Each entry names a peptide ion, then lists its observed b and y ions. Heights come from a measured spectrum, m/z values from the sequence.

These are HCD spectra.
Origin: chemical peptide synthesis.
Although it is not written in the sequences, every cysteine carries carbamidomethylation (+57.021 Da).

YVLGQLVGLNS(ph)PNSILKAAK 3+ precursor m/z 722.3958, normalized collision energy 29
147.113	6.0 [y1]
218.150	6.0 [y2]
263.139	77.0 [b2]
289.187	14.0 [y3]
376.223	7.0 [b3]
417.282	9.0 [y4]
433.245	4.0 [b4]
471.293	8.0 [y9^2]
530.366	7.0 [y5]
561.303	5.0 [b5]
611.813	3.0 [y11^2]
643.450	3.0 [y6]
668.355	5.0 [y12^2]
674.387	7.0 [b6]
696.866	41.0 [y13^2]
730.482	4.0 [y7]
746.400	30.0 [y14^2]
773.456	3.0 [b7]
802.942	26.0 [y15^2]
866.971	4.0 [y16^2]
895.482	56.0 [y17^2]
941.578	20.0 [y9]
952.024	100.0 [y18^2]
1001.558	9.0 [y19^2]
1108.576	4.0 [y10]
1222.619	8.0 [y11]
1392.725	14.0 [y13]
1491.793	4.0 [y14]

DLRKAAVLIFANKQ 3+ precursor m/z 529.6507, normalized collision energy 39
147.076	52.0 [y1]
195.111	8.0 [y3^2]
229.118	12.0 [b2]
257.161	5.0 [b4^2]
275.171	83.0 [y2]
292.679	6.0 [b5^2]
304.164	10.0 [y5^2]
328.198	22.0 [b6^2]
360.706	3.0 [y6^2]
377.732	35.0 [b7^2]
385.219	19.0 [b3]
389.214	54.0 [y3]
434.274	41.0 [b8^2]
460.251	66.0 [y4]
490.816	8.0 [b9^2]
513.314	16.0 [b4]
584.352	32.0 [b5]
607.320	100.0 [y5]
655.389	79.0 [b6]
720.404	28.0 [y6]
736.459	2.0 [y13^2]
754.457	82.0 [b7]
833.488	7.0 [y7]
867.541	72.0 [b8]
980.625	9.0 [b9]
1127.693	2.0 [b10]
1198.731	2.0 [b11]

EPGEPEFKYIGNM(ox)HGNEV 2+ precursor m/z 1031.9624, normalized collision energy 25
227.103	11.0 [b2]
284.124	3.0 [b3]
413.167	20.0 [b4]
555.252	18.0 [y5]
639.262	3.0 [b6]
702.288	7.0 [y6]
786.330	7.0 [b7]
816.331	5.0 [y7]
823.369	8.0 [b14^2]
825.883	100.0 [y14^2]
851.880	5.0 [b15^2]
873.352	41.0 [y8]
908.902	16.0 [b16^2]
914.425	10.0 [b8]
918.915	45.0 [y16^2]
967.441	68.0 [y17^2]
973.423	34.0 [b17^2]
986.436	18.0 [y9]
1077.489	5.0 [b9]
1149.499	25.0 [y10]
1190.573	15.0 [b10]
1277.594	13.0 [y11]
1424.663	9.0 [y12]
1650.758	19.0 [y14]

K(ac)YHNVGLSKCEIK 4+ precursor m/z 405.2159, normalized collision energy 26
147.113	25.0 [y1]
236.121	11.0 [b3^2]
260.197	32.0 [y2]
275.139	4.0 [y4^2]
293.143	41.0 [b4^2]
334.176	5.0 [b2]
339.186	4.0 [y5^2]
342.677	11.0 [b5^2]
345.195	1.0 [y9^3]
371.188	7.0 [b6^2]
382.702	34.0 [y6^2]
383.210	10.0 [y10^3]
389.239	4.0 [y3]
428.896	22.0 [y11^3]
439.244	18.0 [y7^2]
453.556	4.0 [b11^3]
467.755	100.0 [y8^2]
471.235	37.0 [b3]
483.250	41.0 [y12^3]
517.289	15.0 [y9^2]
549.270	36.0 [y4]
574.311	14.0 [y10^2]
585.278	38.0 [b4]
615.308	1.0 [b10^2]
642.840	7.0 [y11^2]
677.365	10.0 [y5]
679.830	10.0 [b11^2]
684.346	7.0 [b5]
741.368	16.0 [b6]
764.397	31.0 [y6]
854.452	7.0 [b7]
934.503	7.0 [y8]
941.484	3.0 [b8]

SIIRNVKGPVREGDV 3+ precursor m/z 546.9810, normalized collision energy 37
118.086	9.0 [y1]
201.123	18.0 [b2]
233.113	3.0 [y2]
292.679	2.0 [b5^2]
314.207	2.0 [b3]
342.214	2.0 [b6^2]
386.203	18.0 [y7^2]
414.714	3.0 [y8^2]
434.772	20.0 [b8^2]
470.309	12.0 [b4]
478.762	5.0 [y9^2]
483.298	5.0 [b9^2]
575.278	13.0 [y5]
584.352	47.0 [b5]
610.883	1.0 [b11^2]
663.368	7.0 [y12^2]
674.347	16.0 [y6]
683.420	31.0 [b6]
703.915	2.0 [b13^2]
719.910	41.0 [y13^2]
761.428	12.0 [b14^2]
771.400	33.0 [y7]
776.452	3.0 [y14^2]
811.515	18.0 [b7]
828.421	100.0 [y8]
868.536	5.0 [b8]
956.516	10.0 [y9]

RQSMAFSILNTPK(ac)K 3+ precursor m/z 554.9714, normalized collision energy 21
147.113	11.0 [y1]
371.727	16.0 [y6^2]
404.692	20.0 [b7^2]
414.271	27.0 [y3]
428.269	11.0 [y7^2]
461.234	15.0 [b8^2]
515.319	22.0 [y4]
517.776	22.0 [b9^2]
545.319	3.0 [y9^2]
574.277	18.0 [b5]
574.798	3.0 [b10^2]
625.322	22.0 [b11^2]
629.362	91.0 [y5]
721.345	20.0 [b6]
742.446	100.0 [y6]
808.377	44.0 [b7]
855.530	8.0 [y7]
921.461	66.0 [b8]
942.562	8.0 [y8]
1034.545	8.0 [b9]

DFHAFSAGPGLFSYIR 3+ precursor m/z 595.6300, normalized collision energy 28
175.119	5.0 [y1]
288.203	5.0 [y2]
343.187	13.0 [y5^2]
399.729	2.0 [y6^2]
400.162	8.0 [b3]
417.182	4.0 [b8^2]
451.266	17.0 [y3]
465.709	5.0 [b9^2]
471.199	12.0 [b4]
476.766	65.0 [y8^2]
494.220	31.0 [b10^2]
505.277	12.0 [y9^2]
538.298	66.0 [y4]
550.762	11.0 [b11^2]
618.267	11.0 [b5]
624.296	2.0 [b12^2]
685.367	100.0 [y5]
705.299	6.0 [b6]
776.336	6.0 [b7]
798.451	14.0 [y6]
833.358	37.0 [b8]
855.472	24.0 [y7]
952.525	7.0 [y8]
987.432	35.0 [b10]
1009.547	2.0 [y9]
1100.516	10.0 [b11]